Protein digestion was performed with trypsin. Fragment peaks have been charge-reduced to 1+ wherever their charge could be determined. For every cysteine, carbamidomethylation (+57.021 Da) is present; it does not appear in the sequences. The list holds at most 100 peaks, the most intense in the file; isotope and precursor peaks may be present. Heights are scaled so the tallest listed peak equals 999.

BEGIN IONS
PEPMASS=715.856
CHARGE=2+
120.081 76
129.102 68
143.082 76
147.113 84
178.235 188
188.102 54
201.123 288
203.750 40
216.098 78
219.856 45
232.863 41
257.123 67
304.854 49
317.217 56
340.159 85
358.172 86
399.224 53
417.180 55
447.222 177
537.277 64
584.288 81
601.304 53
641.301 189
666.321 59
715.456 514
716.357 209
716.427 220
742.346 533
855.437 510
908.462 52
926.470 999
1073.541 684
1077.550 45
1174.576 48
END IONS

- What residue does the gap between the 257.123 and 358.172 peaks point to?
  The peaks are 101.049 apart, matching threonine (T) with residue mass 101.048.

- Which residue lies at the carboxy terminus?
  Lysine, symbol K.

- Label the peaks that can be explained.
  147.113 y1 +K, 447.222 y4 +GEN, 584.288 y5 +H, 641.301 y6 +G, 742.346 y7 +T, 855.437 y8 +I, 926.470 y9 +A, 1073.541 y10 +F, 537.277 y10 2+, 1174.576 y11 +T, 143.082 b2 +AA, 257.123 b3 +N, 358.172 b4 +T, 129.102 y1-H2O, 908.462 y9-H2O, 340.159 b4-H2O, 188.102 internal NT-CO, 216.098 internal NT, 120.081 Imm-F

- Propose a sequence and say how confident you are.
  1. AANTFAITGHGENK (0.99)